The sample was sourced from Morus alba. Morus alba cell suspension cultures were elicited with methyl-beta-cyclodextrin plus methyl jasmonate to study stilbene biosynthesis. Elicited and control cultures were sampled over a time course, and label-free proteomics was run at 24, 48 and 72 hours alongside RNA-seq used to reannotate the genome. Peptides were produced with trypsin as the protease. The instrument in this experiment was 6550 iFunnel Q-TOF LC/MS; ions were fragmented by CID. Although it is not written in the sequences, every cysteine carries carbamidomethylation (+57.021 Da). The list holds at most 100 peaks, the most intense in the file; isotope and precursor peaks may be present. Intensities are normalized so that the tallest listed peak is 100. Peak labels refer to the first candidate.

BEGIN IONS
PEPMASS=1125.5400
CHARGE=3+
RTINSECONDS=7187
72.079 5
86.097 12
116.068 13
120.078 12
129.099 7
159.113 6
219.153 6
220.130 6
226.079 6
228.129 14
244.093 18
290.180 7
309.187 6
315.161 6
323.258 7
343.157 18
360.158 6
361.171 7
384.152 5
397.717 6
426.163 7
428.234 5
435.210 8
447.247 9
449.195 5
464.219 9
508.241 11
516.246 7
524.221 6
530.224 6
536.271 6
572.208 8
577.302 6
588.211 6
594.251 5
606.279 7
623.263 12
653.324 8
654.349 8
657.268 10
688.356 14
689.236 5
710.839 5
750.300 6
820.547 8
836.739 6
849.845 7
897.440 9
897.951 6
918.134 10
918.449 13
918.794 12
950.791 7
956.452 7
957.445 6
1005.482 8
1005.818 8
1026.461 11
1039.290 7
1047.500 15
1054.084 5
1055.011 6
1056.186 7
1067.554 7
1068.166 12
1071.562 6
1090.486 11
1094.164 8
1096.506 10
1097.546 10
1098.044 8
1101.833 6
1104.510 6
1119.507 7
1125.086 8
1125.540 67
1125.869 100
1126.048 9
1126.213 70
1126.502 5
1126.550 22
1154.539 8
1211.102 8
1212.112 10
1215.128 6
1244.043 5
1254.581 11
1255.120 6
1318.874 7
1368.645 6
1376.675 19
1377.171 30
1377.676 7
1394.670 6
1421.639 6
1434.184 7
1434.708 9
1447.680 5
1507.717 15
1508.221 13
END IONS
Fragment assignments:
* 688.356 = y6
* 1071.562 = y9
* 536.271 = y9^2
* 653.324 = y11^2
* 710.839 = y12^2
* 1047.500 = y17^2
* 1154.539 = y19^2
* 1211.102 = y20^2
* 1376.675 = y23^2
* 1434.184 = y24^2
* 1507.717 = y25^2
* 361.171 = b4
* 508.241 = b5
* 623.263 = b6
* 244.093 = b3-H2O
* 343.157 = b4-H2O
* 1026.461 = b18-H2O^2
* 1125.540 = precursor^3
* 72.079 = V immonium
* 86.097 = L/I immonium
* 120.078 = F immonium
* 1125.869 = precursor^3 13C
* 1377.171 = y23^2 13C
* 1377.676 = y23^2 13C2
* 1508.221 = y25^2 13C
Proposed sequence: SSSVFDPFSLDVWDPFKDFSVHFPSELSR, probable
Elemental formula: C158H220N36O47
Explained intensity: 41%
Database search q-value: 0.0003